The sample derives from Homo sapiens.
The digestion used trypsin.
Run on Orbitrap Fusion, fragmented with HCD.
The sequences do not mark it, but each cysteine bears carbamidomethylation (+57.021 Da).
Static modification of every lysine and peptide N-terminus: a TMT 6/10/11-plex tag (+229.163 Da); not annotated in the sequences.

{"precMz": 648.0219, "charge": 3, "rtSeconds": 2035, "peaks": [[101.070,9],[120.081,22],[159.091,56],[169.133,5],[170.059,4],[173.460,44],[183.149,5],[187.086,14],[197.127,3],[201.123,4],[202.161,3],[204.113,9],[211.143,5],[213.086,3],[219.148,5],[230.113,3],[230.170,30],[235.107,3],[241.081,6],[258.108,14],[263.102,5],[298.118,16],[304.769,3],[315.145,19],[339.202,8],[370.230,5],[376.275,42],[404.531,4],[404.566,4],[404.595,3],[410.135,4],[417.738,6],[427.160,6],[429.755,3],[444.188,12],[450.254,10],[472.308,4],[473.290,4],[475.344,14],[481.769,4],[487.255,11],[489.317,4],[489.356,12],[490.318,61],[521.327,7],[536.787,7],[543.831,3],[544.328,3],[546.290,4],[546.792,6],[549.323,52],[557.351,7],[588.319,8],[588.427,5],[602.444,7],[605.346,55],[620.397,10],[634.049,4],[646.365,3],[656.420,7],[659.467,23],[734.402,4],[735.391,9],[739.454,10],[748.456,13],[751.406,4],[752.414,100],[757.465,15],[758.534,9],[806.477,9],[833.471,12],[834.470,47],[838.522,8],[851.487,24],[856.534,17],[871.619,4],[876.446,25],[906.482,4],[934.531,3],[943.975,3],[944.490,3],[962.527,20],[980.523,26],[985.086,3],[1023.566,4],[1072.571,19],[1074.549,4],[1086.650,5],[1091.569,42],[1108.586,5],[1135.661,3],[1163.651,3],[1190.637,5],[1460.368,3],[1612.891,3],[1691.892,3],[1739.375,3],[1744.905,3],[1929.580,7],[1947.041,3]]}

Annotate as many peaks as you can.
{"376.275": "y_1", "490.318": "y_2", "605.346": "y_3", "752.414": "y_4", "851.487": "y_5", "980.523": "y_6", "1108.586": "y_7", "450.254": "b_2", "549.323": "b_3", "834.470": "b_5", "962.527": "b_6", "1091.569": "b_7", "1190.637": "b_8", "472.308": "y_2-18", "473.290": "y_2-17", "588.319": "y_3-17", "734.402": "y_4-18", "735.391": "y_4-17", "833.471": "y_5-18", "1074.549": "b_7-17", "521.327": "a_3", "806.477": "a_5", "934.531": "a_6", "230.113": "internal-QE-28", "235.107": "internal-FD-28", "258.108": "internal-QE", "263.102": "internal-FD", "315.145": "internal-WQ", "444.188": "internal-WQE", "101.070": "Imm-Q", "120.081": "Imm-F", "159.091": "Imm-W", "230.170": "cleaved tag"}

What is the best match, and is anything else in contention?
GYVVWQEVFDNK, probability 99%

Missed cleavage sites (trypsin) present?
There are none.

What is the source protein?
Beta-hexosaminidase subunit alpha (HEXA, P06865), residues 369 to 380.